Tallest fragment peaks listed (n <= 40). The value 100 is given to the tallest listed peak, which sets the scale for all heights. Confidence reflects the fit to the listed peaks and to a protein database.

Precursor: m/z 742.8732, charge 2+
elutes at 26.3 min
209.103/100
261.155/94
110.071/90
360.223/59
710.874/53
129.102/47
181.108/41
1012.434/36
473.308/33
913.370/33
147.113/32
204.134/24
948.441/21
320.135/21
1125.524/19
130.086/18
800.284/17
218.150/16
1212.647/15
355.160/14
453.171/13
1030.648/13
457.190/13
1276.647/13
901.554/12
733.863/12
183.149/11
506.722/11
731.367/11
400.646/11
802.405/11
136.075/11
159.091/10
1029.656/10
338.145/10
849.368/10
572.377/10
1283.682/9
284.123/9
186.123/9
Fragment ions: 209.103 [b2], 261.155 [y3], 110.071 [imm. H], 360.223 [y4], 710.874 [precursor-CH4SO++], 129.102 [y1-H2O], 181.108 [a2], 1012.434 [b9], 473.308 [y5], 913.370 [b8], 147.113 [y1], 204.134 [y2], 948.441 [b9-CH4SO], 320.135 [b3-H2O], 1125.524 [b10], 130.086 [y1-NH3], 800.284 [b7], 1212.647 [y12-CH4SO], 453.171 [b4], 457.190 [b8++], 1276.647 [y12], 733.863 [precursor-H2O++], 506.722 [b9++], 400.646 [b7++], 338.145 [b3], 849.368 [b8-CH4SO], 572.377 [y6], 1283.682 [y13-CH4SO], 186.123 [y2-H2O]
Peptide: HAEDM[+15.9949]AELVIVGGK
Posterior probability: 0.99
Modified residues: oxidation on M5
Formula: C63H105N17O22S
Theoretical neutral mass: 1483.7341 Da
Mass error: -1.5 ppm
Matched intensity: 87%
Bond coverage: 10 of 13
Source protein: Cadherin-13 (CDH13, P55290)
Species: Homo sapiens
Order not fixed by the main ion series: H1-A2, M5-E7

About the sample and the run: Organism of origin: Homo sapiens. Recorded for this sample: material: urine; clinical group: healthy; extract: protein fraction (ultrafiltration retentate, digested); fraction: fraction 6; method: LC-MS/MS, Q Exactive. Fragmentation = HCD.